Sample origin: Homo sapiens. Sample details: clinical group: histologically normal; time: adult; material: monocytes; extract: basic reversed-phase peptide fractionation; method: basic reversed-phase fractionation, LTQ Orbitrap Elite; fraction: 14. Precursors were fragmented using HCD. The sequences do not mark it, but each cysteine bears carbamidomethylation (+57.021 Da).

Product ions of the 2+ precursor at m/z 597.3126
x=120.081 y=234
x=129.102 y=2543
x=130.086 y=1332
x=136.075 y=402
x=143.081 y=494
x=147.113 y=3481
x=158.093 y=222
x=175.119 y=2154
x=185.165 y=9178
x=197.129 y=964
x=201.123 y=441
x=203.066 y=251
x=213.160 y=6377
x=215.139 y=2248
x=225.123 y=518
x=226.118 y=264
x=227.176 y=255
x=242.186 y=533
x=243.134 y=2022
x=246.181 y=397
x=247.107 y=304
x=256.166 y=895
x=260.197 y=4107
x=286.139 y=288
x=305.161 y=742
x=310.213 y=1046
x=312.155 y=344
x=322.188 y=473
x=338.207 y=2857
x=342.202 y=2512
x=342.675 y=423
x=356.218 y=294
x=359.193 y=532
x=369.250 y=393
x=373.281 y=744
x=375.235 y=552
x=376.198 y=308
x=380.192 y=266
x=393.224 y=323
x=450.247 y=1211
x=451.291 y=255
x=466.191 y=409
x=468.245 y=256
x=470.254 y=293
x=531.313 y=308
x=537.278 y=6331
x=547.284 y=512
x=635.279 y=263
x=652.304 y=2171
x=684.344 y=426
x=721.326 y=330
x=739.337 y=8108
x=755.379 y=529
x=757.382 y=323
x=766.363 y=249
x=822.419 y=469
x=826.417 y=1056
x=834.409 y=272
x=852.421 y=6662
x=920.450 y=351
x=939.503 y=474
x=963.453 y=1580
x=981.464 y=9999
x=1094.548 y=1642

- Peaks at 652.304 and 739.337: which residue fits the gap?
  For a gap of 87.033, the match is serine (S), with residue mass 87.032.

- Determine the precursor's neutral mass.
  Neutral mass = 2 × (m/z − 1.00728) = 1192.611 Da.

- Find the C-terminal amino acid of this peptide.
  Arginine, R.

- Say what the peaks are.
  120.08 immonium F
158.09 y1-NH3
175.12 y1
185.17 a2
201.12 int(LS)
203.07 int(SD)
213.16 b2
215.14 int(LE-CO)
225.12 int(LE-H2O)
243.13 int(LE)
305.16 y2-NH3
322.19 y2
338.21 int(LEL-H2O)
342.20 b3
356.22 int(LEL)
376.20 y3-NH3
393.22 y3
450.25 y4
537.28 y5
635.28 y6-NH3
652.30 y6
721.33 y7-H2O
739.34 y7
834.41 y8-H2O
852.42 y8
963.45 y9-H2O
981.46 y9
1094.55 y10

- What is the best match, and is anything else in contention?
  #1 VLELSDSGAFR | 0.99

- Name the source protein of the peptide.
  Adipocyte plasma membrane-associated protein (APMAP, Q9HDC9), residues 364 to 374.

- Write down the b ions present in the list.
  b2 and b3.

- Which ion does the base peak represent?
  The ion y9 accounts for m/z 981.464: the last 9 residues (ELSDSGAFR), charge 1+.